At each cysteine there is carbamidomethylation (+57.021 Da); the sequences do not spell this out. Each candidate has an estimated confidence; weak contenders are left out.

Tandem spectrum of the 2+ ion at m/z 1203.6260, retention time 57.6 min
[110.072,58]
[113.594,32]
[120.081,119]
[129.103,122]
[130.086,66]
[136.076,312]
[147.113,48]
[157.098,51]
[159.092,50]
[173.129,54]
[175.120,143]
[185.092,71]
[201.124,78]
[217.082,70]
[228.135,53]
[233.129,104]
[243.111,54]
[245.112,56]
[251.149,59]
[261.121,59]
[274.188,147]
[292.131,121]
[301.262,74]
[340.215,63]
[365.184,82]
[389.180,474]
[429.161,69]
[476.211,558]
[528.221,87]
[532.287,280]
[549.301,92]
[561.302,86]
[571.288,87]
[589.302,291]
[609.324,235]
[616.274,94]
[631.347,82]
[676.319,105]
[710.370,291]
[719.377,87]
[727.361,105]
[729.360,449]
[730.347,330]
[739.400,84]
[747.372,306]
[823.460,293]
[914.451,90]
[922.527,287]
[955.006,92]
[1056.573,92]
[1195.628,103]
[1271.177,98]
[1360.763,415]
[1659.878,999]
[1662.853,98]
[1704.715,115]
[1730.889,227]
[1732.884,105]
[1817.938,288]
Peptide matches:
1) SPYQLSAPSDPLDIVITGLYEK: 99%
Explained intensity: 71%; Bond coverage: 11 of 21; Neutral mass: 2405.237 Da
Peak annotations:
[110.072,58] [none]
[113.594,32] [none]
[120.081,119] [none]
[129.103,122] [y1-H2O]
[130.086,66] [y1-NH3]
[136.076,312] [Y immonium]
[147.113,48] [y1]
[157.098,51] [a2]
[159.092,50] [none]
[173.129,54] [internal LS-CO]
[175.120,143] [none]
[185.092,71] [b2]
[201.124,78] [internal LS]
[217.082,70] [none]
[228.135,53] [none]
[233.129,104] [internal PY-CO]
[243.111,54] [none]
[245.112,56] [none]
[251.149,59] [none]
[261.121,59] [internal PY]
[274.188,147] [none]
[292.131,121] [internal YQ]
[301.262,74] [none]
[340.215,63] [none]
[365.184,82] [none]
[389.180,474] [internal PYQ]
[429.161,69] [none]
[476.211,558] [b4]
[528.221,87] [none]
[532.287,280] [none]
[549.301,92] [none]
[561.302,86] [a5]
[571.288,87] [b5-H2O]
[589.302,291] [b5]
[609.324,235] [y5]
[616.274,94] [none]
[631.347,82] [none]
[676.319,105] [b6]
[710.370,291] [y6]
[719.377,87] [none]
[727.361,105] [none]
[729.360,449] [b7-H2O]
[730.347,330] [b7-NH3]
[739.400,84] [none]
[747.372,306] [b7]
[823.460,293] [y7]
[914.451,90] [none]
[922.527,287] [y8]
[955.006,92] [none]
[1056.573,92] [none]
[1195.628,103] [none]
[1271.177,98] [none]
[1360.763,415] [y12]
[1659.878,999] [y15]
[1662.853,98] [none]
[1704.715,115] [none]
[1730.889,227] [y16]
[1732.884,105] [none]
[1817.938,288] [y17]

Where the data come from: The specimen is from Homo sapiens. Precursors were fragmented using HCD.